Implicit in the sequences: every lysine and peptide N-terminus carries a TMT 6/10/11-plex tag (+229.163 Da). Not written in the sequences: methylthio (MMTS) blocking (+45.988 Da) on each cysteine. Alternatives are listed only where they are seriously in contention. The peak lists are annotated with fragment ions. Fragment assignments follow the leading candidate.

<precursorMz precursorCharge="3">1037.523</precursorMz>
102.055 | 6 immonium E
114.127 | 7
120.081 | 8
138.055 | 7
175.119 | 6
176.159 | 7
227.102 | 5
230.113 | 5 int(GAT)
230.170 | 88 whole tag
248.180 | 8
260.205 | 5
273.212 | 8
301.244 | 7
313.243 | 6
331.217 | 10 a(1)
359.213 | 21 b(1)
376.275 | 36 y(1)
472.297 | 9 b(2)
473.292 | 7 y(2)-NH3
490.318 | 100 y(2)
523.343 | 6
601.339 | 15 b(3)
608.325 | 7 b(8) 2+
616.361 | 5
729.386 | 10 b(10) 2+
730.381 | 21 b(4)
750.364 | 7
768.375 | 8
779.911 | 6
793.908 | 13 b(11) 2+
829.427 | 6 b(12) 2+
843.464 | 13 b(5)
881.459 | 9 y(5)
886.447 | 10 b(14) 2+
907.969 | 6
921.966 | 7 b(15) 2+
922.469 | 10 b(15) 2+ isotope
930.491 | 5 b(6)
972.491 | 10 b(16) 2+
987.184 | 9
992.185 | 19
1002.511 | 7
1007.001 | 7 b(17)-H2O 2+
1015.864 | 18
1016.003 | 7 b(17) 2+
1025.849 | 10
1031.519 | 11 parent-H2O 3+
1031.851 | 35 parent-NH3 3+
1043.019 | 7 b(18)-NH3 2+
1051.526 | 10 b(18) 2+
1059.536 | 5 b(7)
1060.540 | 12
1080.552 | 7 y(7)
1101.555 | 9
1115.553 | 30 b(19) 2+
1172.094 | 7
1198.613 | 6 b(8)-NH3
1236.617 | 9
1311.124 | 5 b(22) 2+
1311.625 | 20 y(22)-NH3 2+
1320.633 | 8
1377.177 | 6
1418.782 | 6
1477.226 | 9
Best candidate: ELEEISERLEEAGGATSAQVEM(diox)NK
Estimated confidence: 85%
PTMs: dioxidation on M22
Formula: C123[13C]8H218N32[15N]2O50S
Calculated mass: 3109.5491 Da
Share of listed intensity explained: 70%
Backbone bonds with an ion: 19 of 23
Protein match: Myosin-8 (Myh8, P13542)
Protein positions: 1145-1168
Stretches of unproven order: L9-E10, V20-M22

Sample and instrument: Organism(s): Mus musculus. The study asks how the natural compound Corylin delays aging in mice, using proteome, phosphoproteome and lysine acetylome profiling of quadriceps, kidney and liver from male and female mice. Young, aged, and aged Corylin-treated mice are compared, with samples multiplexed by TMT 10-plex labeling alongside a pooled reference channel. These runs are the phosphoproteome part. Conditions of this sample: strain: C57BL/6J; material: quadriceps muscle; extract: TiO2 phosphopeptide enrichment (acetyl-lysine flow-through); sex: female; mixed groups: young, aged, aged + Corylin, pooled reference. enzyme=trypsin. The mass spectrometer was Orbitrap Fusion Lumos.